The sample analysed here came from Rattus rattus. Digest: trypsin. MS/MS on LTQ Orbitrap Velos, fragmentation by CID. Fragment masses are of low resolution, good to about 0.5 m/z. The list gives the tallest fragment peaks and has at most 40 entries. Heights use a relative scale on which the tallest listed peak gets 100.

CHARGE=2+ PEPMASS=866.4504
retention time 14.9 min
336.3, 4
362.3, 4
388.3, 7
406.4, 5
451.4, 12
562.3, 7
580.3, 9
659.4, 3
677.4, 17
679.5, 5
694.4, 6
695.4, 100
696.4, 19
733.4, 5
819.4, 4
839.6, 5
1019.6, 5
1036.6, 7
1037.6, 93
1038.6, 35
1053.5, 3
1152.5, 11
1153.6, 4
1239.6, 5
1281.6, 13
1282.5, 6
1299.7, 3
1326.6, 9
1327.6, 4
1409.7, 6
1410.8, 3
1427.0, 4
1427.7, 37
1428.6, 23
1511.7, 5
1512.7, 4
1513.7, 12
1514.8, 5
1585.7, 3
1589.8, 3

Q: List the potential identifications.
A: (itraq8)-TSSDPTC(cam)VEK(itraq8)
ID confidence: high, 99%

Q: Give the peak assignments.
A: 451.4 -> y1 +K(itraq8); 679.5 -> y3 +VE; 839.6 -> y4 +C(cam); 1037.6 -> y6 +PT; 1239.6 -> y8 +SD; 1326.6 -> y9 +S; 406.4 -> b1 +(itraq8)-T; 695.4 -> b4 +SSD; 1053.5 -> b7 +PTC(cam); 1281.6 -> b9 +VE; 1019.6 -> y6-18; 677.4 -> b4-18; 580.3 -> y2 or b3; 1152.5 -> y7 or b8; 696.4 -> b4 13C; 1038.6 -> y6 13C; 1282.5 -> b9 13C; 1327.6 -> y9 13C

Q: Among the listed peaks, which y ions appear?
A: y1, y3, y4, y6, y8 and y9.